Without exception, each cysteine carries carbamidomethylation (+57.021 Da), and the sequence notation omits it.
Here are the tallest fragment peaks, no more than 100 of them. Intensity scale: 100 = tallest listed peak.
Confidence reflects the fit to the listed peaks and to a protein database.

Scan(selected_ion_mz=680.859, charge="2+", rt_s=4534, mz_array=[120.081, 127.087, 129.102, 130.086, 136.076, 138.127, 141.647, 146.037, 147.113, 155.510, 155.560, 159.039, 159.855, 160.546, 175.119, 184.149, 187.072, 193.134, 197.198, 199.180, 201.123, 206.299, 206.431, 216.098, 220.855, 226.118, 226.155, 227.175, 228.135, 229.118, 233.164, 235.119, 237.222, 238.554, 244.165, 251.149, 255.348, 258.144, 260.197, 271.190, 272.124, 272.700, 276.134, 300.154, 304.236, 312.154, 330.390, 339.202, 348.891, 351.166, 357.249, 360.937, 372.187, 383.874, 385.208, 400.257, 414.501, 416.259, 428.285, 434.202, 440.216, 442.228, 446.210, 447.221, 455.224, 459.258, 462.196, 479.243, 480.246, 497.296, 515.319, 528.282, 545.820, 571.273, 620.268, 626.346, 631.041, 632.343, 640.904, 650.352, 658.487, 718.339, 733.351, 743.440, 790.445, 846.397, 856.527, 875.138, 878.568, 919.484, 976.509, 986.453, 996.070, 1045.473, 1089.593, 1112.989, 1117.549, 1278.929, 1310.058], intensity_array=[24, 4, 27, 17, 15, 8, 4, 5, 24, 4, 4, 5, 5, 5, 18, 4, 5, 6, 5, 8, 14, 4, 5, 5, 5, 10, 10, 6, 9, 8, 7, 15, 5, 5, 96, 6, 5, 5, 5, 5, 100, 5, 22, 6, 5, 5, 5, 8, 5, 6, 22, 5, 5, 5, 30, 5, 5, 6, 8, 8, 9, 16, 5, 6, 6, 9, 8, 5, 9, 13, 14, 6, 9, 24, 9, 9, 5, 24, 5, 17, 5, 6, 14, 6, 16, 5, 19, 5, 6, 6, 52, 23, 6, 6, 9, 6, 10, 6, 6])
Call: [Carbamyl]-DLLGEFQSALPK
Confidence: very strong
PTMs: carbamylation on the N-terminus
Share of listed intensity explained: 57%
Protein: Interferon-stimulated 20 kDa exonuclease-like 2 (ISG20L2, Q9H9L3)
Location: 117-128
Observed mass: 1359.703 Da
Order not shown by the fragments: none
Fragment annotation: [(120.081, "imm. F"), (129.102, "y1-H2O"), (130.086, "y1-NH3"), (147.113, "y1"), (159.039, "b1"), (187.072, "int GE"), (199.180, "int LL-CO"), (216.098, "int QS"), (226.155, "y2-H2O"), (227.175, "int LL"), (244.165, "y2"), (272.124, "b2"), (276.134, "int FQ"), (300.154, "int LGE"), (357.249, "y3"), (385.208, "b3"), (428.285, "y4"), (434.202, "int FQSA"), (442.228, "b4"), (447.221, "int LGEF"), (462.196, "int GEFQ"), (480.246, "y9-NH3²⁺"), (515.319, "y5"), (571.273, "b5"), (626.346, "y6-NH3"), (718.339, "b6"), (790.445, "y7"), (846.397, "b7"), (919.484, "y8"), (976.509, "y9"), (986.453, "b9-H2O"), (1089.593, "y10"), (1117.549, "b10")]

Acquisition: This one is from Homo sapiens. Conditions of this sample: clinical group: histologically normal; time: adult; material: CD4+ T cells; extract: basic reversed-phase peptide fractionation; method: basic reversed-phase fractionation, LTQ Orbitrap Elite; fraction: 18. These are HCD spectra.